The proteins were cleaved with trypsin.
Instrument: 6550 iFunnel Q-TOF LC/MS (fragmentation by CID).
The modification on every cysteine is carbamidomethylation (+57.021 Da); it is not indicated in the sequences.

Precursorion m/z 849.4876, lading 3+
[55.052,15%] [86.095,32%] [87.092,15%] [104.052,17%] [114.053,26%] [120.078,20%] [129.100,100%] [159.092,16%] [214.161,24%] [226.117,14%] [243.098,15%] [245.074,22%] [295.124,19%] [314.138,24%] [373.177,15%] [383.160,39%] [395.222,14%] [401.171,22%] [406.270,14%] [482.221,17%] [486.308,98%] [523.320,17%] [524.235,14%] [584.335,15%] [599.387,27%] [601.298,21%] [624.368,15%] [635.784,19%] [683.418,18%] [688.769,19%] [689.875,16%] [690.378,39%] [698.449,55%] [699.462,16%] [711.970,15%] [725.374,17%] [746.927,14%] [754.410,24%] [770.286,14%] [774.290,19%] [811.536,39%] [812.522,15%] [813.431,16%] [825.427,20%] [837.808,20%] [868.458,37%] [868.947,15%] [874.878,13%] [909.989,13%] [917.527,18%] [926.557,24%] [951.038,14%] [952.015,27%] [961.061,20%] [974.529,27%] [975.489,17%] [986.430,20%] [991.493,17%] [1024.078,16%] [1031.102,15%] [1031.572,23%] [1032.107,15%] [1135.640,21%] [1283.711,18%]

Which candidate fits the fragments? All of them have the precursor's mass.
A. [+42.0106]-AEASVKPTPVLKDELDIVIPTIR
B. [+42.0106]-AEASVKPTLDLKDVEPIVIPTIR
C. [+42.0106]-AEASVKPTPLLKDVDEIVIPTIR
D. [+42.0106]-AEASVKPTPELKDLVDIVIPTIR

A, peptide [+42.0106]-AEASVKPTPVLKDELDIVIPTIR. For the b and y ions, the match counts are 16 for A, 11 for B, 11 for C and 12 for D.

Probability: 99%
Fragment annotation:
* 486.31 = y(4)
* 698.45 = y(6)
* 383.16 = b(4)-18
* 811.54 = y(7)
* 868.46 = b(16)^2
* 86.10 = imm(L/I)
* 599.39 = y(5)
* 974.53 = b(18)^2
* 314.14 = b(3)
* 754.41 = b(14)^2
* 926.56 = y(8)
* 401.17 = b(4)
* 1135.64 = b(11)
* 1283.71 = y(11)
* 482.22 = b(5)-18
* 725.37 = b(7)
* 689.88 = b(13)^2
* 243.10 = b(2)
* 406.27 = y(7)^2